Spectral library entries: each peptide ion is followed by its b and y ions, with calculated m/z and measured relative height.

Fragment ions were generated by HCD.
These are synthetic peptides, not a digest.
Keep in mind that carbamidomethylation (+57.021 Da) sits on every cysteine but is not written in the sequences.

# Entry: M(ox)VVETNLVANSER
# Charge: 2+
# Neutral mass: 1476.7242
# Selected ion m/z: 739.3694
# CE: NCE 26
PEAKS
175.1190=7 y1
247.1111=92 b2
304.1616=4 y2
346.1795=100 b3
391.1936=12 y3
475.2221=18 b4
505.2365=16 y4
576.2736=52 y5
616.3175=3 y11++
675.3420=31 y6
690.3127=3 b6
788.4261=12 y7
803.3968=8 b7
902.4652=21 b8
1003.5167=29 y9
1132.5593=47 y10
1231.6277=44 y11
1330.6962=2 y12
//

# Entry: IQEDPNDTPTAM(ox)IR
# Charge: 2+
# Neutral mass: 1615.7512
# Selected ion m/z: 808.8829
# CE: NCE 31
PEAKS
175.1190=10 y1
242.1499=86 b2
288.2030=7 y2
371.1925=17 b3
435.2384=8 y3
486.2195=28 b4
506.2755=6 y4
566.2768=30 y10++
607.3232=3 y5
623.7902=2 y11++
704.3760=70 y6
752.3408=4 y13++
805.4236=34 y7
812.3421=4 b7
913.3898=8 b8
920.4506=13 y8
1034.4935=9 y9
1131.5463=100 y10
1246.5732=21 y11
1375.6158=31 y12
//

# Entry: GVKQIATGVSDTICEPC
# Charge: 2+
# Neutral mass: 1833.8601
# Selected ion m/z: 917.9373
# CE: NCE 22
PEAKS
179.0485=5 y1
276.1013=100 y2
405.1439=7 y3
413.2507=2 b4
526.3348=9 b5
565.1745=12 y4
597.3719=8 b6
678.2585=3 y5
698.4196=8 b7
755.4410=1 b8
779.3062=2 y6
780.3903=5 b15++
828.9167=5 b16++
839.8924=3 y15++
854.5094=15 b9
894.3332=1 y7
941.5414=3 b10
981.3652=10 y8
1056.5684=3 b11
1137.4551=5 y10
1157.6161=3 b12
1238.5028=6 y11
1270.7002=9 b13
1309.5399=4 y12
1430.7308=5 b14
1559.7734=32 b15
//

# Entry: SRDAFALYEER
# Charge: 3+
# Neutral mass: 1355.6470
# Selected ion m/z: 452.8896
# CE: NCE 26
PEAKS
175.1190=7 y1
289.1401=2 b5++
298.6374=17 y4++
304.1616=23 y2
324.6586=5 b6++
355.1794=6 y5++
359.1674=1 b3
381.2007=1 b7++
430.2045=11 b4
433.2041=43 y3
577.2729=28 b5
596.2675=100 y4
648.3100=84 b6
709.3515=23 y5
761.3940=22 b7
780.3887=6 y6
//

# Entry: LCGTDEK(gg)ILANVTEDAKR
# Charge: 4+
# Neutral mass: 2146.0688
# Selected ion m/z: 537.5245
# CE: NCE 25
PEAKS
274.1220=26 b2
360.1878=6 y6++
372.8718=3 y10+++
374.2510=3 y3
409.7220=5 y7++
459.7029=16 b7++
466.7434=17 y8++
489.2780=9 y4
491.2791=8 y12+++
502.2620=73 y9++
516.2449=8 b8++
534.2933=6 y13+++
547.2181=10 b5
558.8040=100 y10++
572.6356=8 y14+++
606.3182=6 y15+++
608.3055=4 b10++
615.3461=54 y11++
618.3206=16 y5
625.3253=67 y16+++
676.2607=4 b6
678.6689=44 y17+++
719.3682=43 y6
818.4366=10 y7
858.4498=6 y14++
918.3986=17 b7
932.4796=9 y8
1003.5167=4 y9
1031.4827=7 b8
//

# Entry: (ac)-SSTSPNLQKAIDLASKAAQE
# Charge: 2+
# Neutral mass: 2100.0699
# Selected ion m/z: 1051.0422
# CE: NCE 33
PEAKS
276.1190=50 y2
318.1296=40 b3
347.1561=17 y3
405.1616=61 b4
418.1932=16 y4
528.7697=10 b10++
546.2882=75 y5
585.3117=12 b11++
616.2573=22 b6
633.3203=100 y6
642.8251=14 b12++
704.3574=52 y7
729.3414=69 b7
817.4414=59 y8
842.4492=13 b16++
848.9650=64 y16++
857.4000=14 b8
877.9678=70 b17++
892.4811=13 y17++
913.4863=49 b18++
932.4683=53 y9
977.5156=14 b19++
986.5209=19 y19++
1045.5524=27 y10
1056.5320=66 b10
1116.5895=33 y11
1169.6161=51 b11
1244.6844=43 y12
1284.6431=74 b12
1372.7430=24 y13
1468.7642=23 b14
1696.9229=16 y16
//